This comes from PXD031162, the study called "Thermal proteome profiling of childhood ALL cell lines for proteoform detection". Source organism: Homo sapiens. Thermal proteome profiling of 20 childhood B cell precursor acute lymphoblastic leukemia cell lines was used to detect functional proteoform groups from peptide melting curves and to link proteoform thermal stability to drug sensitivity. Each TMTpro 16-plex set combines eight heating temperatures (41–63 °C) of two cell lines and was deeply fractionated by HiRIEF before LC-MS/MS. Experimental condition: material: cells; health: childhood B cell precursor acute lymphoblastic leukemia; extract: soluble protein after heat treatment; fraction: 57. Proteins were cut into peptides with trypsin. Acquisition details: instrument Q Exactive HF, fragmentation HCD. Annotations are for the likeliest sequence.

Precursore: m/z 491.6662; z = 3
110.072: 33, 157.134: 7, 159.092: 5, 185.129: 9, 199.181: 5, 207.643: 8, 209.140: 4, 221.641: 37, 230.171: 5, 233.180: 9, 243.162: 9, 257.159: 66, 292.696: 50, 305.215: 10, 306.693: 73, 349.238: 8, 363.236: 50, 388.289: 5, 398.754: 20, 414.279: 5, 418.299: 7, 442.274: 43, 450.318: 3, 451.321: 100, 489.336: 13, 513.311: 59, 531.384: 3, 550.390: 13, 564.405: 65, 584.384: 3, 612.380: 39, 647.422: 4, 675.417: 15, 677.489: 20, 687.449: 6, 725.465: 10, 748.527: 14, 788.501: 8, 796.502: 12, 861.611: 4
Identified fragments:
mz,ion
110.072,H immonium
157.134,int LA-CO
185.129,int LA
221.641,b1++
257.159,b2++
305.215,intact tag
306.693,b3++
363.236,b4++
398.754,b5++
414.279,a1
442.274,b1
451.321,y1
513.311,b2
564.405,y2
584.384,a3
612.380,b3
677.489,y3
725.465,b4
748.527,y4
796.502,b5
861.611,y5
Top hit: (tmtpro)-HAVLALLK(tmtpro) [almost certain]
Calculated monoisotopic mass: 1471.9736 Da
Error: +2.2 ppm
Explained intensity: 79%
Cleavages seen: 7 of 7
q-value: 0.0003
Measured neutral mass: 1471.977 Da